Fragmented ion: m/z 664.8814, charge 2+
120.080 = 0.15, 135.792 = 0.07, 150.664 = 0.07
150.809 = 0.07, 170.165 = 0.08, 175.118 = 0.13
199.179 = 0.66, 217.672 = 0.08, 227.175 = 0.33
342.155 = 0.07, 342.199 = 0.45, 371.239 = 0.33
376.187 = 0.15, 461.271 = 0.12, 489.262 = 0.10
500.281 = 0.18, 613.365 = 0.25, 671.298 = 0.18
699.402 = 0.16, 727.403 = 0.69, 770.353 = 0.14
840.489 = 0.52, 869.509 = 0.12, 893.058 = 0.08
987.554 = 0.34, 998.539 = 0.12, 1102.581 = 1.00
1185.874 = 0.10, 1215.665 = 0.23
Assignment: ILDFLNLEPVR
Confidence: 99%
Calculated mass: 1327.7500 Da; Precursor error: -1.3 ppm; Matched intensity: 81%; Bonds covered: 9 of 10; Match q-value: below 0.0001; Protein match: Protein sumv-2 (sumv-2, Q22992); Protein positions: 950-960; Taxon: Caenorhabditis elegans; Residues whose order the peaks leave open: P9-V10
Interpreted peaks: 120.080 (F immonium); 175.118 (y1); 199.179 (a2); 227.175 (b2); 342.199 (b3); 371.239 (y3); 376.187 (internal-LDF); 461.271 (a4); 489.262 (b4); 500.281 (y4); 613.365 (y5); 727.403 (y6); 840.489 (y7); 987.554 (y8); 1102.581 (y9); 1215.665 (y10)

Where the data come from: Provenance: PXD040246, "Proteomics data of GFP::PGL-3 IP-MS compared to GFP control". Taxonomy: Caenorhabditis elegans. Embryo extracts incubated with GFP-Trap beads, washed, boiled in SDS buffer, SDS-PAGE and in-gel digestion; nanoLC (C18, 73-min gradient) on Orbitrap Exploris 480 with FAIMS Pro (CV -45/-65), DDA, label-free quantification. Sample conditions: material: embryos; treatment: heat stress (26 °C); extract: GFP-Trap immunoprecipitation. Enzyme used for proteolysis: trypsin. Mass spectrometer Orbitrap Exploris 480, fragmentation HCD.